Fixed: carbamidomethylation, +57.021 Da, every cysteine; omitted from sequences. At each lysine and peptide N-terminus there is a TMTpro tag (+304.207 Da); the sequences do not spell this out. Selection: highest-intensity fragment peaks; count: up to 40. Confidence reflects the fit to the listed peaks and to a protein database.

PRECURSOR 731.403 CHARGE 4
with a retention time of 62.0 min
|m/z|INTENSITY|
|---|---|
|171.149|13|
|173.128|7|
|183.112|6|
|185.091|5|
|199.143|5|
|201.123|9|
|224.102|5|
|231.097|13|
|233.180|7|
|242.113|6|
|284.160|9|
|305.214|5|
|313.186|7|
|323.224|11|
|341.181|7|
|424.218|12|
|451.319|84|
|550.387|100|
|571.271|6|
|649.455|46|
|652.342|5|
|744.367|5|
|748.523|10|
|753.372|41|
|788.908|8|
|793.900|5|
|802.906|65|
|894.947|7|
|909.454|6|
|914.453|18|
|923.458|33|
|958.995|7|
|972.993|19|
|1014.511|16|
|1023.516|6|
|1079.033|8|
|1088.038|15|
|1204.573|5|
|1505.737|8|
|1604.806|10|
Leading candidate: VTTVASHTSDSDVPSGVTEVVVK (prob. 0.99)
Modifications: only the fixed ones | Formula: C114[13C]14H214N28[15N]4O44 | Bonds covered: 11 of 22 | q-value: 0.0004 | From protein: Clusterin (CLU, P10909) | Order taken from the database: V1-D10, S11-D12, P14-S15
Matched peaks: int VV-CO 171.149; int TV-CO 173.128; int TV-H2O 183.112; int PS 185.091; int VV 199.143; int TV 201.123; int PSG-H2O 224.102; int TE 231.097; int PSG 242.113; int VPS 284.160; whole tag 305.214; int VPSG 341.181; y1 451.319; y2 550.387; int PSGVTE 571.271; y3 649.455; b10^2 652.342; b12-H2O^2 744.367; y4 748.523; b12^2 753.372; b13-H2O^2 793.900; b13^2 802.906; b15^2 894.947; b16-H2O^2 914.453; b16^2 923.458; b17^2 972.993; b18-H2O^2 1014.511; b18^2 1023.516; b19-H2O^2 1079.033; b19^2 1088.038; b12 1505.737; b13 1604.806

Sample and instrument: The sample was sourced from Homo sapiens. Protease used: trypsin. The fragmentation method was HCD, and the measurements were made on Orbitrap Exploris 480.